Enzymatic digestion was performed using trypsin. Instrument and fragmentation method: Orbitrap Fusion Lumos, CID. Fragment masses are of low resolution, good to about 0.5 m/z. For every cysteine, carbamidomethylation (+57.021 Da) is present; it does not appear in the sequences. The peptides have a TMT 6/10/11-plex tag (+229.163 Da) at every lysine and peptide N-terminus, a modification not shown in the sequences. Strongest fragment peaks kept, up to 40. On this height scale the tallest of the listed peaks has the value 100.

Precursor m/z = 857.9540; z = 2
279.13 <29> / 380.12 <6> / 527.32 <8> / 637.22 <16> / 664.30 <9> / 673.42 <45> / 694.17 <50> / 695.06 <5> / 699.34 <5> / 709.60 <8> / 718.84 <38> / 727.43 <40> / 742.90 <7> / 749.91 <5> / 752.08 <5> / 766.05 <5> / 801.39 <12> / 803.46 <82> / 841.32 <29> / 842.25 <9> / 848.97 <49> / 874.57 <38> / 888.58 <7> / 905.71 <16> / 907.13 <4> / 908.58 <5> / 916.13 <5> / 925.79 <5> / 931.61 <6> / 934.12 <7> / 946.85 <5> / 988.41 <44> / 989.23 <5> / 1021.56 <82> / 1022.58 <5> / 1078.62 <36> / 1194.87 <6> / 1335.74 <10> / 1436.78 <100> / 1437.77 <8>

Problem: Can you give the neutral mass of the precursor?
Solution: Neutral mass: 1713.893 Da; formula: (m/z − 1.00728) × 2.

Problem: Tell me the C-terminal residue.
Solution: Tyrosine, Y.

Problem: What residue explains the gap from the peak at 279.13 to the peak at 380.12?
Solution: With a residue mass of 101.05, threonine (T) matches the gap of 100.99.

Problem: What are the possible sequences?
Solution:
1. LALSIFFGPCTPY, 99%

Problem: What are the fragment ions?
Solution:
279.13: y2
380.12: y3
637.22: y5
694.17: y6
841.32: y7
988.41: y8
527.32: b3
727.43: b5
874.57: b6
1021.56: b7
1078.62: b8
1335.74: b10
1436.78: b11
709.60: b5-H2O
699.34: a5
848.97: p-H2O 2+
695.06: y6 iso1
842.25: y7 iso1
989.23: y8 iso1
1022.58: b7 iso1
1437.77: b11 iso1

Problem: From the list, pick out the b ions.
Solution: b3, b5, b6, b7, b8, b10 and b11.

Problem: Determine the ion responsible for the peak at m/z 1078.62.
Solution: Ion b8 is the peak at m/z 1078.62: the first 8 residues (LALSIFFG), charge 1+.